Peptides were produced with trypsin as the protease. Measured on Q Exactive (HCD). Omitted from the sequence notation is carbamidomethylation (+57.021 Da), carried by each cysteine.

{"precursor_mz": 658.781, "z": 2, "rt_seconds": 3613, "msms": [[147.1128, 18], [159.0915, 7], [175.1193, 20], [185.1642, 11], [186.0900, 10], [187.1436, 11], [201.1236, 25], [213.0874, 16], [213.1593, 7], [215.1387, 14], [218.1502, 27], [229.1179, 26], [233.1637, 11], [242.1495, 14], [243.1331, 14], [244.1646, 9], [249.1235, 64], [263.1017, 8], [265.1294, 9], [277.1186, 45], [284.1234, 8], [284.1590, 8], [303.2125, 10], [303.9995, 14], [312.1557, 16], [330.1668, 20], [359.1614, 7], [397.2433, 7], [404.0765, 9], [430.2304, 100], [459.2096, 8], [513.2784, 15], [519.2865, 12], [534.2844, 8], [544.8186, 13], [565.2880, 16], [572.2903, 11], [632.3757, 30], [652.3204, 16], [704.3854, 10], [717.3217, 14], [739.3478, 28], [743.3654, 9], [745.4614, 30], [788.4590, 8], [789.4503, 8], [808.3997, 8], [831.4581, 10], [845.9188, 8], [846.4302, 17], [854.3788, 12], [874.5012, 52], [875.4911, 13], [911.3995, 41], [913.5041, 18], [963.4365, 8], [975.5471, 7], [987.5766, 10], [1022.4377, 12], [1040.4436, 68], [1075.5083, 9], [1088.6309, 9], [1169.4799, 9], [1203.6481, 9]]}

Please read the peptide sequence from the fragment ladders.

The 2+ precursor at m/z 658.781 corresponds to a neutral mass of 1315.547 Da.

In the y series, reading runs from the C-terminus and begins at water plus a proton (19.018):
y1 175.1193: +156.1015 = R
y? 565.2880: +390.1687 = an open gap
y? 652.3204: +87.0324 = S
y? 739.3478: +87.0274 = S
y? 854.3788: +115.0310 = D
y? 911.3995: +57.0207 = G
y? 1040.4436: +129.0441 = E
y? 1169.4799: +129.0363 = E
MH+ minus the last y ion: 147.07 = F

Partial sequence: FEEGDSS[gap 390.1687]R.

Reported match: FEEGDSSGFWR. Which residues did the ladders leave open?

- GFW: calculated 390.169, observed 390.1687
The peptide's calculated mass is 1315.547 Da.

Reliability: very strong
Labelled peaks:
175.12 → y1
565.29 → y4
652.32 → y5
739.35 → y6
854.38 → y7
911.40 → y8
1040.44 → y9
1169.48 → y10
277.12 → b2
1022.44 → y9-H2O
249.12 → a2
159.09 → immonium W